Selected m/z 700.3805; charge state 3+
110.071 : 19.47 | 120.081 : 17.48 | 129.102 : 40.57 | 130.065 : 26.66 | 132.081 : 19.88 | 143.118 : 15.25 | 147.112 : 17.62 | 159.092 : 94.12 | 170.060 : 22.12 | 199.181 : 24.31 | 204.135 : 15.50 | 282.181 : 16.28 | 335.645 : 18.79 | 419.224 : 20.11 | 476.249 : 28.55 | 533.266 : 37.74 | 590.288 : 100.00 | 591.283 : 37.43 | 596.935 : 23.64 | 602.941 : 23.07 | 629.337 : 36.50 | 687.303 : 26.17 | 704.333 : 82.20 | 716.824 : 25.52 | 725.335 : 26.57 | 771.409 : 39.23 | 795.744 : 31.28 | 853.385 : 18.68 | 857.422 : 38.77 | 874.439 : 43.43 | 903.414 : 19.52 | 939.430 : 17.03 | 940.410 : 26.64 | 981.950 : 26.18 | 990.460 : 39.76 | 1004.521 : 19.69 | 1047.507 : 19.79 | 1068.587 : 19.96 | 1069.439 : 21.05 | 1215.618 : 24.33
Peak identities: F immonium = 120.081, y5+ = 629.337, y7+ = 771.409, b10+ = 1068.587, b11+ = 1215.618
Matches:
* KALAQLQEEGFIAAPDKNR [0.60]
Further peaks fit a co-eluting peptide: WGGSEKGHVNYPHWSTVGLNGGGGGTGK (4+, m/z 699.84): y1+ = 147.112, y2+ = 204.135, y5+ = 419.224, y6+ = 476.249, y7+ = 533.266, y8+ = 590.288, y9+ = 704.333, y11+ = 874.439

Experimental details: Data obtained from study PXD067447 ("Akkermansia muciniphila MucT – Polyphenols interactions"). This one is from Akkermansia muciniphila ATCC BAA-835. Recorded for this sample: strain: MucT (ATCC BAA-835); material: cells; medium: basal medium; treatment: vehicle control; time: 21 h. Digest: trypsin. Note that the data were acquired on Orbitrap Exploris 480 with HCD fragmentation.